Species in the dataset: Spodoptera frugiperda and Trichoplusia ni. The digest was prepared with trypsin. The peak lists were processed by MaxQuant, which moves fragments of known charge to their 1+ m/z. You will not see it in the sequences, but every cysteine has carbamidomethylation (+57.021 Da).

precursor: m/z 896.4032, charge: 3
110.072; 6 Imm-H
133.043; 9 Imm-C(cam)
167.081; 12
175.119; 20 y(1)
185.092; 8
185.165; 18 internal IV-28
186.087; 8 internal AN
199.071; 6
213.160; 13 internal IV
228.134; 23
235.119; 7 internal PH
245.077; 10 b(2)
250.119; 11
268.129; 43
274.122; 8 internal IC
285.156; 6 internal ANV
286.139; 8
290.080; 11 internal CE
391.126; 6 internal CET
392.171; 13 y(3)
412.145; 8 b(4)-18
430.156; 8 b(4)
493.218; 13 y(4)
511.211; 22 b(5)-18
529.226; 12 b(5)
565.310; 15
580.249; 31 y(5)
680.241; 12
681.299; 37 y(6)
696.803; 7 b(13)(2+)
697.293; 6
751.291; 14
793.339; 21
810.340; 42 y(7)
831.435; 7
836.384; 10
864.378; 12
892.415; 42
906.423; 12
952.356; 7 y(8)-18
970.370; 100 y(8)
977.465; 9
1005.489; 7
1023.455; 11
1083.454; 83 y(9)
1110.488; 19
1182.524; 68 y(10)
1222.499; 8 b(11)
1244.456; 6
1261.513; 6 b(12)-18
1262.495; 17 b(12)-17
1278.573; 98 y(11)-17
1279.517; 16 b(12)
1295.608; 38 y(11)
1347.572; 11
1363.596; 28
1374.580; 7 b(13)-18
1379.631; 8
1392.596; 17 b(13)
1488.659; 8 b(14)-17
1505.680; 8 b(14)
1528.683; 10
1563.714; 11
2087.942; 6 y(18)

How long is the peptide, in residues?
It contains 24 residues.

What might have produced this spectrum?
1. EDANVAPHNCNGIIVICETSTGCR | 0.99

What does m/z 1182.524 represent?
m/z 1182.524 is identified as y(10), representing the last 10 residues (VICETSTGCR), charge 1+.

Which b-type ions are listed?
b2, b4, b5, b11, b12, b13 and b14.

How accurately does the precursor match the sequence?
The error is -0.7 ppm, given a calculated m/z of 896.4039.